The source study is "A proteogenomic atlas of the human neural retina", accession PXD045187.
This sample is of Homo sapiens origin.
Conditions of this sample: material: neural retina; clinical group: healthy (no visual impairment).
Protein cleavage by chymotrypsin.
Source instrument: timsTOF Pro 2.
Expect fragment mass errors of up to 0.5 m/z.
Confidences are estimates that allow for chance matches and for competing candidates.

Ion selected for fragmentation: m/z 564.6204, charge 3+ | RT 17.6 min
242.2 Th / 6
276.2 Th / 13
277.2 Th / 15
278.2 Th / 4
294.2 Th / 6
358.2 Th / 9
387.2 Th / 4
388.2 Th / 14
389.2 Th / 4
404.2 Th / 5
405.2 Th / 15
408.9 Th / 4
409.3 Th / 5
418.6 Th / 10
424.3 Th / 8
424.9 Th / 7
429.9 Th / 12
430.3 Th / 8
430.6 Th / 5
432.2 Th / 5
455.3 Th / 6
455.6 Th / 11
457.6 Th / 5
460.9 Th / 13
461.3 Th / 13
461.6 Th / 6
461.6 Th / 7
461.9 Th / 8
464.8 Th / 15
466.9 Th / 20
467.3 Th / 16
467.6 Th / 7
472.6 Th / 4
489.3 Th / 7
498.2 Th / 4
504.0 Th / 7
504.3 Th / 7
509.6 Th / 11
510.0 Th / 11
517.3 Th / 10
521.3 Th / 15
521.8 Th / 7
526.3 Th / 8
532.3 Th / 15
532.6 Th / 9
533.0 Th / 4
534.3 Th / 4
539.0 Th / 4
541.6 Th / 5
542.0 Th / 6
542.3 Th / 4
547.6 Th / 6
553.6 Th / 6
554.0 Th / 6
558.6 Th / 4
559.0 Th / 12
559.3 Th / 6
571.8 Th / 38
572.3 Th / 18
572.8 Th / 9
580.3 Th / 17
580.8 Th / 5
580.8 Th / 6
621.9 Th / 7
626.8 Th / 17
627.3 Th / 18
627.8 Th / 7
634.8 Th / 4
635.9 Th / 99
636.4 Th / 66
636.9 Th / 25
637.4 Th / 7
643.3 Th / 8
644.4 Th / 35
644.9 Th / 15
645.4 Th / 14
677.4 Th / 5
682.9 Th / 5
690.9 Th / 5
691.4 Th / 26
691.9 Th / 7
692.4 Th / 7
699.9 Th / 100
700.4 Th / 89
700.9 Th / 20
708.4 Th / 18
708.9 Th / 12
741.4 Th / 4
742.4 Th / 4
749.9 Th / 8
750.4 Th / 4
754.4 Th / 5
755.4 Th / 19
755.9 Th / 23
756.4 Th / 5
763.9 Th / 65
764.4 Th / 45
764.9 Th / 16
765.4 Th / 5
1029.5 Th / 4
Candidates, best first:
1) LKDC[+57.0215]PTGRITQQQF [99%]
Mods: carbamidomethylation on C4
Monoisotopic mass: 1690.8461 Da
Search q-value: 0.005
From protein: Recoverin (RCVRN, P35243)
Species: Homo sapiens
Precursor neutral mass: 1690.839 Da
Order not shown by the fragments: L1-K2, D3-C4, P5-T6
Assignments: y2 = 294.2, y6 = 764.4, y7++ = 460.9, b2 = 242.2, b4 = 517.3, b6++ = 358.2, b8++ = 464.8, b9++ = 521.3, b10++ = 571.8, b11++ = 635.9, b12++ = 699.9, b13++ = 763.9, y2-H2O = 276.2, y2-NH3 = 277.2, y3-NH3 = 405.2, y4-H2O = 532.3, b11-H2O++ = 626.8, precursor-H2O+++ = 559.0